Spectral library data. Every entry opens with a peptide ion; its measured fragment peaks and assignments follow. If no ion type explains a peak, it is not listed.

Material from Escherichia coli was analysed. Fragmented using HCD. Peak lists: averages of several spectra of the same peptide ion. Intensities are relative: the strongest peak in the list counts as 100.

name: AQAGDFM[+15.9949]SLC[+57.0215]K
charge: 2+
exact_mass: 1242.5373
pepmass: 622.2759
Ion m/z | Int. | ion
101.07 | 14 | imm(Q)
120.08 | 56 | imm(F)
129.10 | 46 | y1-H2O
130.09 | 15 | y1-NH3
147.11 | 29 | y1
172.11 | 8 | a2
183.08 | 53 | b2-NH3
200.10 | 100 | b2
271.14 | 16 | b3
307.14 | 21 | y2
311.14 | 6 | b4-NH3
420.23 | 7 | y3
507.26 | 16 | y4
577.75 | 11 | y10-H2O++
590.30 | 8 | y5-CH4SO
654.30 | 10 | y5
737.37 | 31 | y6-CH4SO
801.36 | 16 | y6
909.42 | 16 | y8-CH4SO
916.40 | 11 | y7
973.41 | 31 | y8
980.45 | 39 | y9-CH4SO
1044.45 | 63 | y9
Confidence: 99%

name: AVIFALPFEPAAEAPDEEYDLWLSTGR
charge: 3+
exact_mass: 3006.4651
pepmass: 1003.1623
Ion m/z | Int. | ion
211.15 | 6 | internal-LP
213.09 | 13 | internal-PD
217.13 | 11 | internal-PF-CO
219.11 | 6 | internal-FA
227.10 | 7 | internal-EP
232.14 | 10 | y2
240.14 | 12 | internal-PAA
245.13 | 14 | internal-PF
261.16 | 7 | internal-IF
284.20 | 22 | b3
333.19 | 17 | y3
342.13 | 13 | internal-PDE
420.22 | 54 | y4
431.27 | 16 | b4
445.21 | 6 | internal-FEPA
471.17 | 14 | internal-PDEE
474.31 | 16 | a5
487.26 | 5 | internal-LPFE
502.30 | 61 | b5
533.31 | 42 | y5
542.27 | 8 | internal-PFEPA
587.39 | 8 | a6
613.30 | 13 | internal-PFEPAA
615.39 | 29 | b6
719.39 | 44 | y6
742.34 | 24 | y12++
749.26 | 13 | internal-PDEEYD
790.87 | 16 | y13++
826.39 | 5 | y14++
832.47 | 32 | y7
947.50 | 29 | y8
988.56 | 9 | b9
1010.47 | 10 | y18++
1110.56 | 34 | y9
1239.61 | 18 | y10
1350.64 | 5 | y11-H2O
1368.65 | 17 | y11
1483.68 | 13 | y12
1580.73 | 100 | y13
1651.77 | 20 | y14
1780.81 | 9 | y15
1851.86 | 6 | y16
2019.94 | 12 | y18
Confidence: 99%

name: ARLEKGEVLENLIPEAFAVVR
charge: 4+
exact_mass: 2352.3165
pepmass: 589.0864
Ion m/z | Int. | ion
175.12 | 8 | y1
183.15 | 3 | internal-IP-CO
185.17 | 4 | internal-VL-CO
187.07 | 2 | internal-GE
199.11 | 11 | internal-PE-CO
199.18 | 3 | internal-LI-CO
200.14 | 4 | internal-NL-CO
211.12 | 2 | b2-NH3
211.15 | 4 | internal-IP
213.16 | 3 | internal-VL
215.14 | 5 | internal-LE-CO
226.08 | 2 | internal-EN-H2O
227.10 | 15 | internal-PE
227.18 | 2 | internal-LI
228.14 | 2 | internal-NL
243.14 | 4 | internal-LE
244.10 | 2 | internal-EN
257.16 | 1 | y2-NH3
274.19 | 2 | y2
286.14 | 2 | internal-GEV
298.14 | 9 | internal-PEA
324.23 | 3 | internal-LIP
373.26 | 4 | y3
435.75 | 2 | y8-H2O++
442.26 | 3 | b8++
442.75 | 2 | b8++ isotope
444.30 | 10 | y4
444.75 | 31 | y8++
498.80 | 5 | b9++
516.25 | 2 | internal-PEAFA
549.32 | 3 | y10-NH3++
554.31 | 2 | b10-H2O++
563.32 | 7 | b10++
591.37 | 10 | y5
606.35 | 3 | y11-NH3++
611.34 | 2 | b11-H2O++
611.83 | 14 | b11-NH3++
615.32 | 2 | internal-PEAFAV
620.34 | 29 | b11++
662.40 | 26 | y6
663.40 | 17 | y6 isotope
667.88 | 3 | b12-H2O++
668.37 | 9 | b12-NH3++
676.88 | 20 | b12++
733.43 | 2 | b13++
773.43 | 2 | y7-H2O
784.44 | 5 | b7
791.45 | 14 | y7
870.49 | 1 | y8-H2O
871.48 | 2 | y8-NH3
883.50 | 6 | b8
888.50 | 100 | y8
996.59 | 5 | b9
1239.68 | 3 | b11
Confidence: 99%